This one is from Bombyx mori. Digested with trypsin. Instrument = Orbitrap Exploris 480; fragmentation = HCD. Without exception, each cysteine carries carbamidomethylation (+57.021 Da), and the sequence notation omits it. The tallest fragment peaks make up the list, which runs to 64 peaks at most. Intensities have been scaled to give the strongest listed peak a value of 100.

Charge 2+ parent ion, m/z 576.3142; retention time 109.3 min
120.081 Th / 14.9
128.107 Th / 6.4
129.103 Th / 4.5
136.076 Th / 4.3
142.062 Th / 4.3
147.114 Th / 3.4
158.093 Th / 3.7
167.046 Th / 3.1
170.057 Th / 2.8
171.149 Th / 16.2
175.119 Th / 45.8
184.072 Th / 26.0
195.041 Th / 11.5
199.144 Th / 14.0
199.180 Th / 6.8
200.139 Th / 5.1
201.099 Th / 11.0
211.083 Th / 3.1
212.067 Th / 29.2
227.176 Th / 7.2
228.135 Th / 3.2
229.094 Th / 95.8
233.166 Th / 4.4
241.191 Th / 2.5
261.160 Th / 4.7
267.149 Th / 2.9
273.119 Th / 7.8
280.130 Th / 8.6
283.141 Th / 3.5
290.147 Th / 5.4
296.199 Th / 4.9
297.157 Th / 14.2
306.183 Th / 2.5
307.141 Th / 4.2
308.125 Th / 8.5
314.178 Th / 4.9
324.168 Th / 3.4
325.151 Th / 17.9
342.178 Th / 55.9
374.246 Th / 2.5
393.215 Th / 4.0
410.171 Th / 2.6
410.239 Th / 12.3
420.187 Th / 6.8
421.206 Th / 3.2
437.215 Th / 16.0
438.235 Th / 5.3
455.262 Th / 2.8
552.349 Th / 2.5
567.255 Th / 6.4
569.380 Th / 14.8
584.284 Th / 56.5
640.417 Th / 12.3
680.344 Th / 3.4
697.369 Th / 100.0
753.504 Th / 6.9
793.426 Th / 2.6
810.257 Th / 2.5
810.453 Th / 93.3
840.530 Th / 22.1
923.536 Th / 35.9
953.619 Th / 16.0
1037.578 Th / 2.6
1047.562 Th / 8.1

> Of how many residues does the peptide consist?
The peptide has 9 residues.

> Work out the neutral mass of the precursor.
Neutral mass = 2 × (m/z − 1.00728) = 1150.614 Da.

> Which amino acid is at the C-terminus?
Arginine (R).

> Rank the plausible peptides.
1. NNLLLFFDR [0.99]

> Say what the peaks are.
120.081 immonium F; 158.093 y1-NH3+; 175.119 y1+; 199.180 internal-LL-CO; 200.139 internal-NL-CO; 201.099 a2+; 211.083 b2-H2O+; 212.067 b2-NH3+; 227.176 internal-LL; 228.135 internal-NL; 229.094 b2+; 233.166 internal-LF-CO; 261.160 internal-LF; 273.119 y2-NH3+; 290.147 y2+; 324.168 b3-H2O+; 325.151 b3-NH3+; 342.178 b3+; 374.246 internal-LLF; 410.171 internal-FFD; 420.187 y3-NH3+; 437.215 y3+; 438.235 b4-NH3+; 455.262 b4+; 567.255 y4-NH3+; 584.284 y4+; 680.344 y5-NH3+; 697.369 y5+; 793.426 y6-NH3+; 810.453 y6+; 923.536 y7+; 1037.578 y8+

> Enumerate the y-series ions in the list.
y1, y2, y3, y4, y5, y6, y7 and y8.

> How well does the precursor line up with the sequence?
That is an error of +0.3 ppm, since the calculated m/z is 576.3140.

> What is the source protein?
Phenoloxidase subunit 1 (Q27451), residues 6 to 14 (not unique: other genes encoding it, 2).

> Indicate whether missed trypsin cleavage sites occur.
No, none.